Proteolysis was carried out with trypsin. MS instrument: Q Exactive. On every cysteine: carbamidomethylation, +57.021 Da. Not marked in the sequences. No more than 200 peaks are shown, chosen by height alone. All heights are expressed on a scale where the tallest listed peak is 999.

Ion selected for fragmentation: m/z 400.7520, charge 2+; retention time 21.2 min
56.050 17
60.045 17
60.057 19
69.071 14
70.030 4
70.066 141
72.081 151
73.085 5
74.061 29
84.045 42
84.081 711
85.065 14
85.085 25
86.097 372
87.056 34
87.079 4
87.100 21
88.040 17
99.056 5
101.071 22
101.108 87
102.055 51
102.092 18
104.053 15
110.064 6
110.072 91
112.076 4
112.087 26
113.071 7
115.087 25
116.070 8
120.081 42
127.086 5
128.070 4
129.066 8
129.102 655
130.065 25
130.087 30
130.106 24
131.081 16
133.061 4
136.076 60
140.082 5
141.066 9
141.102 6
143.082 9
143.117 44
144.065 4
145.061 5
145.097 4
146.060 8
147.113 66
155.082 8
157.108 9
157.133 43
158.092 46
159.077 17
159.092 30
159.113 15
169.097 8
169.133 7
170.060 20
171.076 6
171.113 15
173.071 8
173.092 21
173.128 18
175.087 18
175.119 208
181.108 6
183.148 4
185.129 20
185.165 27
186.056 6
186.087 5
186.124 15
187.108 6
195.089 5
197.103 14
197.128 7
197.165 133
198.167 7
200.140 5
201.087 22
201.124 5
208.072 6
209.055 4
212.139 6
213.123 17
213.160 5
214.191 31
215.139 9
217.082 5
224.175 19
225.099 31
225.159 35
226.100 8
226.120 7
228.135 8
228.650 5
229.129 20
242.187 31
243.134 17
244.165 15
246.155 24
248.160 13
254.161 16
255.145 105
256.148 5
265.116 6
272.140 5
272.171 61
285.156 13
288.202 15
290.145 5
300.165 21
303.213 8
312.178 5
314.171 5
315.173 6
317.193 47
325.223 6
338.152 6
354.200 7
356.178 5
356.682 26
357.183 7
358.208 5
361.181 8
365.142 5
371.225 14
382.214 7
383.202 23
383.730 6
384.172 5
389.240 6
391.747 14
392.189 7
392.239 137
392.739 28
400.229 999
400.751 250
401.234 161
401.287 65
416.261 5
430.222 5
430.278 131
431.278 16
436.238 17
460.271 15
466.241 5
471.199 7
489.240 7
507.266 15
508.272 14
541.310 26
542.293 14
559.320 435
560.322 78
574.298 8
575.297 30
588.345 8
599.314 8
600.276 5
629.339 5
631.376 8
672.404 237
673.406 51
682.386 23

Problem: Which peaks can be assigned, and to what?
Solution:
84.045 E-H2O immonium
84.081 K-NH3 immonium
85.085 K-NH3 immonium isotope
86.097 L/I immonium
87.100 L/I immonium isotope
101.108 a1+
102.055 E immonium
112.087 R-NH3 immonium
157.108 y1-H2O+
158.092 y1-NH3+
175.119 y1+
214.191 a2+
224.175 b2-H2O+
225.159 b2-NH3+
229.129 y2-NH3+
242.187 b2+
246.155 y2+
300.165 y3-NH3+
314.171 internal EIA
317.193 y3+
354.200 b3-NH3+
371.225 b3+
391.747 precursor-H2O++
392.239 precursor-NH3++
392.739 precursor-NH3++ isotope
400.751 precursor++
430.278 y4+
431.278 y4+ isotope
541.310 y5-H2O+
542.293 y5-NH3+
559.320 y5+
560.322 y5+ isotope
672.404 y6+
673.406 y6+ isotope

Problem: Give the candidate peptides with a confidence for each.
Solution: KIEIAAR
Reliability: 0.99

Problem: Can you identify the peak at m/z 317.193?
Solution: m/z 317.193 represents y3+, namely the last 3 residues (AAR), charge 1+.

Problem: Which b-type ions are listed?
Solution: b2 and b3.

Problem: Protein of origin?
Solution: Heat-shock protein Hsp20 (EHO51_15270, A0A3G8M7V7, Methylocystis rosea), residues 134 to 140 (other genes whose proteins hold it: 1).